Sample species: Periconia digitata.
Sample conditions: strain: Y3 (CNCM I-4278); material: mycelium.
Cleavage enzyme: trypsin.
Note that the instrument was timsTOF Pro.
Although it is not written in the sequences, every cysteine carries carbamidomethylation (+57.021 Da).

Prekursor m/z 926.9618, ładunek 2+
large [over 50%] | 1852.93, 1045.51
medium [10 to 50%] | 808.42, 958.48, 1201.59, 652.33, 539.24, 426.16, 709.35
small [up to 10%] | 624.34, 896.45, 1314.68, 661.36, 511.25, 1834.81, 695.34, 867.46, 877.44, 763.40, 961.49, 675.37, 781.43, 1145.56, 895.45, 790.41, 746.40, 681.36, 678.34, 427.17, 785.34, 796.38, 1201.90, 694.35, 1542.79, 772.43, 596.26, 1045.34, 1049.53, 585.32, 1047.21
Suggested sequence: FYDILGVSPDASEAQLK (confidence 99%)
Mods: none
Intensity explained: 86%
Cleavages seen: 9 of 16
Source protein: Uncharacterized protein (PDIGIT_LOCUS2199, A0A9W4U3C0)
Taxon: Periconia digitata
Neutral mass: 1851.909 Da
Fragment assignments: parent at 1852.93; y10 at 1045.51; b7 at 808.42; y9 at 958.48; y12 at 1201.59; b5 at 652.33; b4 at 539.24; b3 at 426.16; b6 at 709.35; a5 at 624.34; y13 at 1314.68; a4 at 511.25; a8 at 867.46; b8-18 at 877.44; y15-17^2 at 763.40; y6 at 675.37; b8 at 895.45; b7-18 at 790.41; y7 at 746.40; a6 at 681.36; y15 at 1542.79